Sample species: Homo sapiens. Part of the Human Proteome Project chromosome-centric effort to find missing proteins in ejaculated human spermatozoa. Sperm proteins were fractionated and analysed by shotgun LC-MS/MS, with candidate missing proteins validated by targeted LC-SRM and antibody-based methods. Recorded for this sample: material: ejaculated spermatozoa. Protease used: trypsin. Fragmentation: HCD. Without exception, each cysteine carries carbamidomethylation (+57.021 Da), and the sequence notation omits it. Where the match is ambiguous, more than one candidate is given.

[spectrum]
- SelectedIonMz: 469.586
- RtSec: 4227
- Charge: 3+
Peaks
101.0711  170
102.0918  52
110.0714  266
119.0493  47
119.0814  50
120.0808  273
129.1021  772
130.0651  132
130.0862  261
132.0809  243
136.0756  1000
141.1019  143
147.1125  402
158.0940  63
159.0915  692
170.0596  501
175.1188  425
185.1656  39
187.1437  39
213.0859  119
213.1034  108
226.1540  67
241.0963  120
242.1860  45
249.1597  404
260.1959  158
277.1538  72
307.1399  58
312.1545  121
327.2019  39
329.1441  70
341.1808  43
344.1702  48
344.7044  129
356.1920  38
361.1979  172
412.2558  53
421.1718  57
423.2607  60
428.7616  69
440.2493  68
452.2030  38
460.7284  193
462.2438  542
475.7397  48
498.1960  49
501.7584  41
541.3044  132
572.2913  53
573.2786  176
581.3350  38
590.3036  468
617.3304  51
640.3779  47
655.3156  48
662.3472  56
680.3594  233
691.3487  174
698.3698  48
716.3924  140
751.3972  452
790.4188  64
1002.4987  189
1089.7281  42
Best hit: YLKPDVTQTWR
Conf.: high, 99%
Chemical formula: C65H99N17O18; Calculated mass: 1405.7354 Da; Matched intensity: 49%; Bonds covered: 8 of 10; Source protein: Sperm microtubule inner protein 8 (SPMIP8, Q6URK8); Residues: 164-174; Residues the ladder does not order: Y1-L2, P4-D5
Ion assignments:
| m/z | ion |
|---|---|
| 101.07 | imm Q |
| 136.08 | imm Y |
| 158.09 | y1-17 |
| 159.09 | imm W |
| 175.12 | y1 |
| 213.09 | int PD |
| 226.15 | int KP |
| 242.19 | int LK |
| 249.16 | a2 |
| 277.15 | b2 |
| 312.15 | int PDV |
| 341.18 | int KPD |
| 344.17 | y2-17 |
| 361.20 | y2 |
| 440.25 | int KPDV |
| 462.24 | y3 |
| 501.76 | y8^2 |
| 572.29 | y4-18 |
| 573.28 | y4-17 |
| 590.30 | y4 |
| 617.33 | b5 |
| 691.35 | y5 |
| 716.39 | b6 |
| 790.42 | y6 |
| 1002.50 | y8 |